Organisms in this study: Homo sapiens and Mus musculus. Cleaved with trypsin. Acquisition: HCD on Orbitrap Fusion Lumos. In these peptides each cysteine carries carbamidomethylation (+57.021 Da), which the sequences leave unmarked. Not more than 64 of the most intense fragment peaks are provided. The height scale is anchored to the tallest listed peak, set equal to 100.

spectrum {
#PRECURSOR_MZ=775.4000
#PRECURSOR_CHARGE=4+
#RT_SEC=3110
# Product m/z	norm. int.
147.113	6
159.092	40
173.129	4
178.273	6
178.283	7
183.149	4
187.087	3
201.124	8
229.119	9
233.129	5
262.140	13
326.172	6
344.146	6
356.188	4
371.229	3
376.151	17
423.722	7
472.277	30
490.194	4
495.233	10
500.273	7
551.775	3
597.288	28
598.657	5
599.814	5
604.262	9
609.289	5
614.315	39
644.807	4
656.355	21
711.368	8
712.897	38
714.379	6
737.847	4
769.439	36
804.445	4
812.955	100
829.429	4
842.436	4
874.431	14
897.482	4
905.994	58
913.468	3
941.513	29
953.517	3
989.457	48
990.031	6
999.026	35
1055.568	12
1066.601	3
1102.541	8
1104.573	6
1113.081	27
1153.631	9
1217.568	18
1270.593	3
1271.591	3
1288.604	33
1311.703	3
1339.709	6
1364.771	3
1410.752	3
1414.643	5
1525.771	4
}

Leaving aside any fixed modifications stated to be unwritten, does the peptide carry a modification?
Negative.

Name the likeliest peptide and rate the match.
KLEENPYDLDAWSILIREAQNQPIDK
ID confidence: near certain, 99%

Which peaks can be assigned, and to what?
812.955 y14++
905.994 y15++
989.457 b8
159.092 W immonium
614.315 b5
712.897 y12++
769.439 y13++
999.026 y17++
1288.604 b11
472.277 y4
941.513 y16++
597.288 b5-NH3
1113.081 y19++
656.355 y11++
1217.568 b10
376.151 int PYD
874.431 b7
262.140 y2
1055.568 y18++
495.233 b8++
604.262 int PYDLD
229.119 int DL
201.124 int SI
711.368 b6
1102.541 b9
500.273 b4
147.113 y1
344.146 int DLD
714.379 y6
326.172 int PID
1104.573 y19-NH3++
609.289 b10++
599.814 y10++
644.807 b11++
842.436 y7
804.445 y14-NH3++
356.188 b6++
897.482 y15-NH3++
737.847 b12++
490.194 int NPYD
173.129 int SI-CO
1271.591 b11-NH3
551.775 b9++
913.468 y8
1270.593 b11-H2O
1311.703 y11
371.229 b3

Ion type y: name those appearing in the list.
y1, y2, y4, y6, y7, y8, y10, y11, y12, y13, y14, y15, y16, y17, y18 and y19.

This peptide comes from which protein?
Cleavage stimulation factor subunit 3 (CSTF3, Q12996, Homo sapiens), residues 24 to 49 (other genes whose proteins hold it: 1).